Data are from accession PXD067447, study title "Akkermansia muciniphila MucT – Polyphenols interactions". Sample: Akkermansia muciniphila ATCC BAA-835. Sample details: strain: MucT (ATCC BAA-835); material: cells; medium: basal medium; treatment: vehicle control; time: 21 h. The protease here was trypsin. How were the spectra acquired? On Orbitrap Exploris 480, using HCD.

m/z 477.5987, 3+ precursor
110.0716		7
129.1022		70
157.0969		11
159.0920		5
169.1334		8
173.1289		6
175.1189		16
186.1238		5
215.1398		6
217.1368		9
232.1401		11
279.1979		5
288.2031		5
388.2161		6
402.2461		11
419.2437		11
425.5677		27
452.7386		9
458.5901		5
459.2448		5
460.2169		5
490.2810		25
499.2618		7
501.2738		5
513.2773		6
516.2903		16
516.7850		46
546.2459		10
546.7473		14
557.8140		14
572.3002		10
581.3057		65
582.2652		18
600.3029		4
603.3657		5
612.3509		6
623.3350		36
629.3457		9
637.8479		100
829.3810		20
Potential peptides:
1. GVLEKECDRLIR	0.99
Modified residues: none
Calculated mass: 1429.7711 Da
Bonds covered: 9 of 11
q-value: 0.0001
From protein: Riboflavin biosynthesis protein RibD (Amuc_0813, B2UQB1)
Precursor neutral mass: 1429.774 Da
Order not fixed by the main ion series: C7-D8, R9-L10
Interpreted peaks:
m/z 129.1022: a2
m/z 157.0969: b2
m/z 175.1189: y1
m/z 279.1979: y4^2+
m/z 288.2031: y2
m/z 388.2161: y6^2+
m/z 425.5677: y10^3+
m/z 452.7386: y7^2+
m/z 458.5901: y11^3+
m/z 516.7850: y8^2+
m/z 572.3002: b10^2+
m/z 581.3057: y9^2+
m/z 637.8479: y10^2+
Likely also present: NRELSNDLAIMR, charge 3, m/z 477.92; its peaks: y3 419.2437, y4 490.2810, b4 513.2773, y5 603.3657, b7 829.3810